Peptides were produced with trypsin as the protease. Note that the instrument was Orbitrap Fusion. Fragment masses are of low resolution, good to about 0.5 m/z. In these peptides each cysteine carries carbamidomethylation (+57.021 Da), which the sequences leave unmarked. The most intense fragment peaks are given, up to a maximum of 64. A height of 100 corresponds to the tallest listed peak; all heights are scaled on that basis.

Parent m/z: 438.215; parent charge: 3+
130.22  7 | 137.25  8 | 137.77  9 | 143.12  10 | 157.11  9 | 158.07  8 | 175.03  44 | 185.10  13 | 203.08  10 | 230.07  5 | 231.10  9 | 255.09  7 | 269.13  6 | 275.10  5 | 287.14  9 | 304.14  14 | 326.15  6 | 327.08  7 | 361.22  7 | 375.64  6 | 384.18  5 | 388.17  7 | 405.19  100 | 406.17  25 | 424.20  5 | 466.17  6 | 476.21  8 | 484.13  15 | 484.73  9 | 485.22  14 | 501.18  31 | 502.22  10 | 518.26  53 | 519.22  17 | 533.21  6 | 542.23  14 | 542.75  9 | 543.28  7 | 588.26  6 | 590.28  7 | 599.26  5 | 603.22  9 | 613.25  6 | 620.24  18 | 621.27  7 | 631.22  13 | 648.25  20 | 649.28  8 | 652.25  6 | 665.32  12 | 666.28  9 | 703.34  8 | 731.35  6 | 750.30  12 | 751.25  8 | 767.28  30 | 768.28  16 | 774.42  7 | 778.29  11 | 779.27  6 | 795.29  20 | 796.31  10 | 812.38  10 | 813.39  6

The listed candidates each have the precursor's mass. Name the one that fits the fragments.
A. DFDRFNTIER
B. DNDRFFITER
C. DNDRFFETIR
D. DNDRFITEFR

B, peptide DNDRFFITER. Matched b and y ion counts: 6 for A, 14 for B, 11 for C and 9 for D.

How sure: 99%
Marked peaks: y1 at 175.03, y2 at 304.14, y3 at 405.19, y3 2+ at 203.08, y4 at 518.26, y5 at 665.32, y6 at 812.38, y7 2+ at 484.73, y8 2+ at 542.23, y9 2+ at 599.26, b2 at 230.07, b4 at 501.18, b5 at 648.25, b6 at 795.29, y1-H2O at 157.11, y2-NH3 at 287.14, y3-NH3 at 388.17, b3-H2O at 327.08, b4-NH3 at 484.13, b6-NH3 at 778.29, y3 iso1 at 406.17, b4 iso1 at 502.22, y4 iso1 at 519.22, b5 iso1 at 649.28, b6-NH3 iso1 at 779.27, b6 iso1 at 796.31, y6 iso1 at 813.39